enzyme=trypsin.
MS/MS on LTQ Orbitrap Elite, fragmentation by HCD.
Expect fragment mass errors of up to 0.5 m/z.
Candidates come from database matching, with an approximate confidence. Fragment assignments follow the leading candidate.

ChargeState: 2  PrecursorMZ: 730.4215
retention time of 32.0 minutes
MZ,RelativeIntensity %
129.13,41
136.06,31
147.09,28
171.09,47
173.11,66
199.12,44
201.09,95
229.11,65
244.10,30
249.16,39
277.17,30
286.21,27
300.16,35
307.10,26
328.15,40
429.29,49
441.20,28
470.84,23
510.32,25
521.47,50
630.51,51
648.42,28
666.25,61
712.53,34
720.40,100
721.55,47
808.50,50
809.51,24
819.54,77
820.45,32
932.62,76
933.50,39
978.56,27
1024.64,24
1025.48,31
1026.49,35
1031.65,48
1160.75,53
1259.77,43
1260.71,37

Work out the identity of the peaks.
mz,ion
147.09,y1 +K
720.40,y7
819.54,y8 +V
932.62,y9 +L
1031.65,y10 +V
1160.75,y11 +E
1259.77,y12 +V
630.51,y12²⁺
201.09,b2 +TV
300.16,b3 +V
429.29,b4 +E
129.13,y1-H2O
510.32,b5-H2O
648.42,b13-H2O²⁺
173.11,a2
820.45,y8 M+1
933.50,y9 M+1
1260.71,y12 M+1

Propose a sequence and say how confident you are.
TVVEVLVGTDATKK
Reliability: 0.99
Next best: nothing close